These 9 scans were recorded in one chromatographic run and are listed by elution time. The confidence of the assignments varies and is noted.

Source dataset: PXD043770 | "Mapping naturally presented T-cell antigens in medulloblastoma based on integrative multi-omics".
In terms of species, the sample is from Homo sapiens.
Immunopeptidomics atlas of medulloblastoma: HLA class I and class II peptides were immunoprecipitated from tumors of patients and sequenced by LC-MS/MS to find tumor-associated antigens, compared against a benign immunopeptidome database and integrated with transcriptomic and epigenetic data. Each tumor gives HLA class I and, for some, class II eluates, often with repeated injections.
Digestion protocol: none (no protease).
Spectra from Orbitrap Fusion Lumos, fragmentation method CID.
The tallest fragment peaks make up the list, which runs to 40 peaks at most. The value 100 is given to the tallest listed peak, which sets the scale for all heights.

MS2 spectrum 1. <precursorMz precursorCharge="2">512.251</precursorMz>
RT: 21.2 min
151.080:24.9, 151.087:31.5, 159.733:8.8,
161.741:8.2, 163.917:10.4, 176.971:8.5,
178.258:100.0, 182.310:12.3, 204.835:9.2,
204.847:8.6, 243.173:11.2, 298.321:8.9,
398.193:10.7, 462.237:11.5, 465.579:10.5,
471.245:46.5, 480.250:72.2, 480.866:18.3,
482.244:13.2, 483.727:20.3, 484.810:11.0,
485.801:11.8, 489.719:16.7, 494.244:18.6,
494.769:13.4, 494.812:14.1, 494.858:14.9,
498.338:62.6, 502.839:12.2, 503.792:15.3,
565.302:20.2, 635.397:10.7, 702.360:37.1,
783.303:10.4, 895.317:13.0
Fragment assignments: none made
Putative IDs: no reliable match
Observed mass: 1022.487 Da

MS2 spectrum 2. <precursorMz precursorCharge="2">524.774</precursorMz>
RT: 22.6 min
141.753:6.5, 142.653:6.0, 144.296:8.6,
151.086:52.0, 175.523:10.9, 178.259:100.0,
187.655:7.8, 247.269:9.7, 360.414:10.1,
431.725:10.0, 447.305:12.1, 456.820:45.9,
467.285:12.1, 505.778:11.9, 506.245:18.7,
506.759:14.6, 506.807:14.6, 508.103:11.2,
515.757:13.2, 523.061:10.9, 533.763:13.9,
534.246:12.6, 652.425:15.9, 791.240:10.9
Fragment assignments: none made
Putative IDs: unidentified
Observed mass: 1047.533 Da

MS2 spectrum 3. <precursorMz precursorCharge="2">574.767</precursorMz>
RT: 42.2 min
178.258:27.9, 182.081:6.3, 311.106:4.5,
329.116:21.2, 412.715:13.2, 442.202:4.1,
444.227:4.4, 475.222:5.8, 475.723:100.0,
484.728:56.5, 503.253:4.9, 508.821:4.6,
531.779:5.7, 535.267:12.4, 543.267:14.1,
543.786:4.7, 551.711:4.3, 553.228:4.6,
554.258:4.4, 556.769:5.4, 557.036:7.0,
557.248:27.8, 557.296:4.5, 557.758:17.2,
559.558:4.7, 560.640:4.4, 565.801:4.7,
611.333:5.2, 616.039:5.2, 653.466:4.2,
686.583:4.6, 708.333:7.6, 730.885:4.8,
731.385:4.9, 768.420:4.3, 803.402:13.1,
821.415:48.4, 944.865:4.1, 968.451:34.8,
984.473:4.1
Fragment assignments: none made
Putative IDs: no confident match
Observed mass: 1147.519 Da

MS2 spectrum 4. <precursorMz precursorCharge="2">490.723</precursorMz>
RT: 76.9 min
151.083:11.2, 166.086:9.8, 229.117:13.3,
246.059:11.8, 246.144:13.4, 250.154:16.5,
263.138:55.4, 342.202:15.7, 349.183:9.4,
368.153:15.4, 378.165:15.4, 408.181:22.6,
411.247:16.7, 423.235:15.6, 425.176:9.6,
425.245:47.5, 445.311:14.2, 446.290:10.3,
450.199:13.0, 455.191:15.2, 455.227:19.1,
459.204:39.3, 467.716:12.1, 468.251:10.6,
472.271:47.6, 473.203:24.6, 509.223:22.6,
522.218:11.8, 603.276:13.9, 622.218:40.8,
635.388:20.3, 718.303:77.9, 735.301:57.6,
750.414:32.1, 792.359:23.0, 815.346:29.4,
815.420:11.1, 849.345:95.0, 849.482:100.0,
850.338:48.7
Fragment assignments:
166.09  y1
263.14  y2
378.17  y3
522.22  y5
603.28  b6
718.30  b7
Putative IDs: {"DPFVGSDPF": "80%", "DPFKDDPF": "5%", "none of these": "15%"}
More than one sequence is compatible with the scan.
Observed mass: 979.431 Da

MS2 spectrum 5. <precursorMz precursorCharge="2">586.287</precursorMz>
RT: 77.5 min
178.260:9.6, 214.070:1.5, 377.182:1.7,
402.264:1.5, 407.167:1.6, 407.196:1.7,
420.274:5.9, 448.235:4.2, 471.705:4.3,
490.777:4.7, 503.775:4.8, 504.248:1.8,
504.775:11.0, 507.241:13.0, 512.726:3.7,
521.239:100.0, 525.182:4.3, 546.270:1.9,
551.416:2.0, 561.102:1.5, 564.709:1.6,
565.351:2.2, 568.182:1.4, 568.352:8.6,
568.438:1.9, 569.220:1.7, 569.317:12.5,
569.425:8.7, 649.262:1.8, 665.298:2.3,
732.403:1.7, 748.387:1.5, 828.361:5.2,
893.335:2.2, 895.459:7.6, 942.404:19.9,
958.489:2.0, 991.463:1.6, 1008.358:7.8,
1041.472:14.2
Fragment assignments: none made
Putative IDs: not identified
Observed mass: 1170.559 Da

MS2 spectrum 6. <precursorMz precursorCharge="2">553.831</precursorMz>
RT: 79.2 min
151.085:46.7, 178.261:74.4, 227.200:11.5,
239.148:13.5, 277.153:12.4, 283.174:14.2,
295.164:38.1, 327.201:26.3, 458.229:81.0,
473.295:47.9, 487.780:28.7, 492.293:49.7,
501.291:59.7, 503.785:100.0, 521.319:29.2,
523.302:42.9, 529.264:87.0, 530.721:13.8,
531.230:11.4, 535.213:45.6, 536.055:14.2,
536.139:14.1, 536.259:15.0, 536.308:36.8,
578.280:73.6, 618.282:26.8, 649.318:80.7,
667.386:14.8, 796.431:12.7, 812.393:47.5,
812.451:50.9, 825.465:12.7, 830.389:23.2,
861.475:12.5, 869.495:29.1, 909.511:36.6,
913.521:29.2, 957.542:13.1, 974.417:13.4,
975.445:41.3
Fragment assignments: none made
Putative IDs: no peptide assigned
Observed mass: 1105.647 Da

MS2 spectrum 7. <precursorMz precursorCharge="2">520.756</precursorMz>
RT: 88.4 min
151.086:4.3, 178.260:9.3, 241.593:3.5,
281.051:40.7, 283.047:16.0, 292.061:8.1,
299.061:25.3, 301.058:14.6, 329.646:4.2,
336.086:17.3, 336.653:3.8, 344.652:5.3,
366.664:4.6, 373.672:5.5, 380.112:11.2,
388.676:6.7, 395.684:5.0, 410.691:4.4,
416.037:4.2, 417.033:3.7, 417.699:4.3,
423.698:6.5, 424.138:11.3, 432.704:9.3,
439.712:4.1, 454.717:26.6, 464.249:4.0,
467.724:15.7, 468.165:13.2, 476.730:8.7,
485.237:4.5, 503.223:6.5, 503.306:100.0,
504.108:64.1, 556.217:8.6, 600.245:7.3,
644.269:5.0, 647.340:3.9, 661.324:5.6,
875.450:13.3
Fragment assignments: none made
Putative IDs: none found
Observed mass: 1039.497 Da

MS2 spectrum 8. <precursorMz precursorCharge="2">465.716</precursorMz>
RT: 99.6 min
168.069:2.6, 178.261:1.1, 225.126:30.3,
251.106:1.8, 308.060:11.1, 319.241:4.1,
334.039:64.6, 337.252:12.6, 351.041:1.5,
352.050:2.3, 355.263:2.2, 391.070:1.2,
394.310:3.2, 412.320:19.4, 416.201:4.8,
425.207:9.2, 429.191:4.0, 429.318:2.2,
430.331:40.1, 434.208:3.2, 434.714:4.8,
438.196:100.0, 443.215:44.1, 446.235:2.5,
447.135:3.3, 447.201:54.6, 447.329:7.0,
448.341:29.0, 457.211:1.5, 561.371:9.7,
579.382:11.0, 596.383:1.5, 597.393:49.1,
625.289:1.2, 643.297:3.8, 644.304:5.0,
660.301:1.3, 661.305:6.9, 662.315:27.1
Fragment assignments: none made
Putative IDs: no confident match
Observed mass: 929.417 Da

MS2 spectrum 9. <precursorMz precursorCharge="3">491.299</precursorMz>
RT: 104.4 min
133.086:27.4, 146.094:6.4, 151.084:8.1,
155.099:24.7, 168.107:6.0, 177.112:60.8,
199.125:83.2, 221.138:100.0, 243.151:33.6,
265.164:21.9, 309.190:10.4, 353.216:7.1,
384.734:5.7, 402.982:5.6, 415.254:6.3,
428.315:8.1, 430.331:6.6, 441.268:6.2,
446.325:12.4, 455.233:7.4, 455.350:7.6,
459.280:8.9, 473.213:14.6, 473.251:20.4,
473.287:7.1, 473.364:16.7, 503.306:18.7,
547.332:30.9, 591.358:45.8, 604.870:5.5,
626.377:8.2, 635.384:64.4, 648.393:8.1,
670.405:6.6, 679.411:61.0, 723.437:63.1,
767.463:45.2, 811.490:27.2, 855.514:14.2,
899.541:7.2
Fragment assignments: none made
Putative IDs: none found
Observed mass: 1470.875 Da